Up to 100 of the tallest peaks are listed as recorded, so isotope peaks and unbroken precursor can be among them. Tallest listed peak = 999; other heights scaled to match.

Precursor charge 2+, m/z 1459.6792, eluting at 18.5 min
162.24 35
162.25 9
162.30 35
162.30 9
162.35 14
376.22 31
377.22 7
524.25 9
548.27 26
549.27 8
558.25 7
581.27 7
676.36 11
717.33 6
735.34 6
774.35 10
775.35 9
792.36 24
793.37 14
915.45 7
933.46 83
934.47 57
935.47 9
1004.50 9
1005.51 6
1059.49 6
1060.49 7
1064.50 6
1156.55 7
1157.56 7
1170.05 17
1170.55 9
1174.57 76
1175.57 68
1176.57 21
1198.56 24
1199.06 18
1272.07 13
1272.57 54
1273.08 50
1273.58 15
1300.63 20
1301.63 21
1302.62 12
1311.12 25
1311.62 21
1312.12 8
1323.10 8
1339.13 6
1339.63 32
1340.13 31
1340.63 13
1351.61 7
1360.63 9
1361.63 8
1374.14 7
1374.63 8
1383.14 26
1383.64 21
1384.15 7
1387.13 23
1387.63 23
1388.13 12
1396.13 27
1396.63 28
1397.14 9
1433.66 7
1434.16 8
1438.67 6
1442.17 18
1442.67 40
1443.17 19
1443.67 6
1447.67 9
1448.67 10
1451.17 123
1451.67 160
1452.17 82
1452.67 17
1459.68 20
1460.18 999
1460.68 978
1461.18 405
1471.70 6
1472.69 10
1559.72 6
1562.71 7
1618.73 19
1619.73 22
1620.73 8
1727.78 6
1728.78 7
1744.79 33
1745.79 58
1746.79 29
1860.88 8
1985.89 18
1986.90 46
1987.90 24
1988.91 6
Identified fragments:
- parent-NH3^2+ isotope, 1451.67
- parent-NH3^2+, 1451.17
- y_10, 933.46
- parent-NH3^2+ 2nd isotope, 1452.17
- y_13, 1174.57
- y_13 isotope, 1175.57
- b_20 isotope, 1745.79
- y_10 isotope, 934.47
- b_20, 1744.79
- b_16-H2O, 1339.63
- y_4, 376.22
- b_20 2nd isotope, 1746.79
- y_6, 548.27
- b_10, 792.36
- y_18 isotope, 1619.73
- b_15 isotope, 1301.63
- y_13 2nd isotope, 1176.57
- parent^2+, 1459.68
- b_15, 1300.63
- y_18, 1618.73
- b_23, 1985.89
- parent-NH3^2+ 3rd isotope, 1452.67
- b_10 isotope, 793.37
- b_29^2+, 1272.07
- b_16-H2O isotope, 1340.63
- b_15 2nd isotope, 1302.62
- y_7, 676.36
- y_16 isotope, 1448.67
- b_10-H2O, 774.35
- b_17 isotope, 1472.69
- b_6, 524.25
- y_11, 1004.50
- y_15, 1360.63
- b_10-H2O isotope, 775.35
- y_10 2nd isotope, 935.47
- y_16, 1447.67
- y_6 isotope, 549.27
- y_31-NH3^2+ isotope, 1374.63
- y_15 isotope, 1361.63
- y_18 2nd isotope, 1620.73
- b_7, 581.27
- b_20-NH3 isotope, 1728.78
- y_10-H2O, 915.45
- internal P[+15.9949]GSKGD, 558.25
- b_13 isotope, 1060.49
- y_31-NH3^2+, 1374.14
- y_13-H2O isotope, 1157.56
- y_13-H2O, 1156.55
- y_4 isotope, 377.22
- y_11 isotope, 1005.51
- b_9, 735.34
- b_13, 1059.49
- b_20-NH3, 1727.78
- b_9-H2O, 717.33
- y_30^2+, 1339.13
- b_17, 1471.70
Suggested sequence: GPSGPQGPGGPP[+15.9949]GP[+15.9949]KGNSGEP[+15.9949]GAP[+15.9949]GSKGDTGAK, probability 0.70

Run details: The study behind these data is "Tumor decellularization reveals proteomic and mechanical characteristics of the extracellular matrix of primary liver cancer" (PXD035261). Sample source (organism): Homo sapiens. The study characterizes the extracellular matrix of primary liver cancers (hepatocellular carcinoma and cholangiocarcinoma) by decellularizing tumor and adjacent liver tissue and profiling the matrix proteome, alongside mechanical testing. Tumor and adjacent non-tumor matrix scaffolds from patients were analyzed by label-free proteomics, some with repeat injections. The proteins underwent trypsin digestion. Setup: Orbitrap Fusion Lumos, HCD.